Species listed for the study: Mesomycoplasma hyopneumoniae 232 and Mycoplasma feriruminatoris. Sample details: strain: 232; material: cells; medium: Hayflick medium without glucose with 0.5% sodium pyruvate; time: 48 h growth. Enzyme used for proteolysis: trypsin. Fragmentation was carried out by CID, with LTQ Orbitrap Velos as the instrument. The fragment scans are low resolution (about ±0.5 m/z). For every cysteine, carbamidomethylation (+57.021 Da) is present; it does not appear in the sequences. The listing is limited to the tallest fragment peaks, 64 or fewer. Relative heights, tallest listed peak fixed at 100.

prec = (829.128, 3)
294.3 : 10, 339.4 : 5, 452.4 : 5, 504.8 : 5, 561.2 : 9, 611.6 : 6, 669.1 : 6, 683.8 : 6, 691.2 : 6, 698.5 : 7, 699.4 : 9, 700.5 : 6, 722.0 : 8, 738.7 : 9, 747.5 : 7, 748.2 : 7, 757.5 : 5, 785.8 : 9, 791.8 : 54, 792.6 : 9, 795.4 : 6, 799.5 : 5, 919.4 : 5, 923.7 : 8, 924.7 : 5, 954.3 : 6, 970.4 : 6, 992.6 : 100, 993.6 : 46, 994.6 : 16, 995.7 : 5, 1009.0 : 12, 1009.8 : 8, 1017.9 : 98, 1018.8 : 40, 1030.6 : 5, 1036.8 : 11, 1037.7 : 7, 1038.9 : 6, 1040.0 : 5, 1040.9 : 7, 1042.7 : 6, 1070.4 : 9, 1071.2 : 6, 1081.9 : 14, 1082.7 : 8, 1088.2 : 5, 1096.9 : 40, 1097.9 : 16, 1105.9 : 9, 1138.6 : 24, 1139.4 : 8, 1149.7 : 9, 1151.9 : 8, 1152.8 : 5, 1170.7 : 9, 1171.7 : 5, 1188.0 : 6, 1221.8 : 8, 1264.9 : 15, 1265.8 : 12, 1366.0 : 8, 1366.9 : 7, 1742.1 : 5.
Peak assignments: 294.3 = y2 +FK | 992.6 = y9 | 561.2 = y10²⁺ +K | 1221.8 = y11 +T | 611.6 = y11²⁺ | 669.1 = y12²⁺ +D | 1017.9 = y18²⁺ | 1081.9 = y19²⁺ +K | 1138.6 = y20²⁺ +L | 791.8 = y21³⁺ +P | 452.4 = b4 | 923.7 = b8 | 1036.8 = b9 +I | 1149.7 = b10 +L | 1264.9 = b11 +D | 747.5 = b13²⁺ +TK | 954.3 = b17²⁺ | 1096.9 = b20²⁺ +VAD | 738.7 = b13-H2O²⁺ | 785.8 = y21-H2O³⁺ or y21-NH3³⁺ | 924.7 = b8 13C | 993.6 = y9 13C | 1037.7 = b9 13C | 1265.8 = b11 13C
Assignment: IPLKPTCLILDTKPTTNVADFK, high, 99%
Modifications: only the fixed ones
Formula: C113H189N27O33S
Calculated monoisotopic mass: 2484.3662 Da
Share of listed intensity explained: 62%
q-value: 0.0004
Species: Mesomycoplasma hyopneumoniae